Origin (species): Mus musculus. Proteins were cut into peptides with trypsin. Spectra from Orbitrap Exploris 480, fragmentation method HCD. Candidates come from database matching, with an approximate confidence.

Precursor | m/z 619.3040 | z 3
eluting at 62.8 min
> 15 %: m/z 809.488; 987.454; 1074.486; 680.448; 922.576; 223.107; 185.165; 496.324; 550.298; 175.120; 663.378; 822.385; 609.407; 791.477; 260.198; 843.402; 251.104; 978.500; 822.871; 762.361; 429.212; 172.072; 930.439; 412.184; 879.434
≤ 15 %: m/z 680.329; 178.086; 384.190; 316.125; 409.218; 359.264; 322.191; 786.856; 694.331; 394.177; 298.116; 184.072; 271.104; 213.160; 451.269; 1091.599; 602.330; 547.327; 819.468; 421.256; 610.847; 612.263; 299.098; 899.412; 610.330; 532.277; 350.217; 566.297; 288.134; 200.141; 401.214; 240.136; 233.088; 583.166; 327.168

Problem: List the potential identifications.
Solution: VIAGQFFGHHHTDSFR
How sure: high, 99%
Also possible: none

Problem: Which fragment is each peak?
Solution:
175.120	y1
185.165	a2
213.160	b2
322.191	y2
409.218	y3
451.269	b5-H2O
612.263	y10-NH3++
694.331	y11++
762.361	y6
786.856	y13++
822.385	y14++
899.412	y7
Probably co-isolated: GSGNLEAIHVIK [z=2] - y2 260.198, b4 316.125, y3 359.264, b5 429.212, y4 496.324, y5 609.407, y6 680.448, y7 809.488, b9 879.434, y8 922.576, b10 978.500